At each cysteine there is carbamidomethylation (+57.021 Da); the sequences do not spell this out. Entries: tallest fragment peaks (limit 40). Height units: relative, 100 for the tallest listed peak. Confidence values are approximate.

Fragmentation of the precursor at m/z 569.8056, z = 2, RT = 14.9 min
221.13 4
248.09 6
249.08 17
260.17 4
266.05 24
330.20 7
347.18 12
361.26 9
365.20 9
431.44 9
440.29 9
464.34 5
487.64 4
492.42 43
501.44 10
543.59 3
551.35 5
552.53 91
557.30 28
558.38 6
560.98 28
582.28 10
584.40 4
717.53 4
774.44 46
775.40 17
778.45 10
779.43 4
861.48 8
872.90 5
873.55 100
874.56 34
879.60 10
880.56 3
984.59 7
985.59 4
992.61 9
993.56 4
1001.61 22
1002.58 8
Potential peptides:
1. HQVGCPVTIK	high
Modified residues: only the fixed ones
Mass error: +0.2 ppm
Intensity explained: 76%
Backbone bonds with an ion: 8 of 9
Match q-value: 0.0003
Source protein: Homoserine dehydrogenase (hom, P19582)
Protein positions: 31-40
Neutral mass: 1137.597 Da
Fragment assignments: b(2)-18 = 248.09 | b(2)-17 = 249.08 | y(2) = 260.17 | b(2) = 266.05 | b(3)-18 = 347.18 | y(3) = 361.26 | b(3) = 365.20 | b(8)^2 = 440.29 | y(9)-18^2 = 492.42 | y(9)^2 = 501.44 | y(5) = 557.30 | y(5)+i = 558.38 | p-18^2 = 560.98 | b(5) = 582.28 | y(6) = 717.53 | y(7) = 774.44 | y(7)+i = 775.40 | b(7) = 778.45 | b(7)+i = 779.43 | b(8)-18 = 861.48 | y(8) = 873.55 | y(8)+i = 874.56 | y(9)-17 = 984.59 | y(9)-17+i = 985.59 | b(9) = 992.61 | b(9)+i = 993.56 | y(9) = 1001.61 | y(9)+i = 1002.58

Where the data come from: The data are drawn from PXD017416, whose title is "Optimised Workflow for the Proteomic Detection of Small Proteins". Taxon: Bacillus subtilis subsp. subtilis str. 168. Experimental condition: strain: 168 trp+; material: cells (intracellular proteins); extract: Arg-C digest; method: LTQ Orbitrap Elite, CID. Spectra were acquired by CID fragmentation. Fragments were measured at unit resolution, so match them within 0.5 m/z.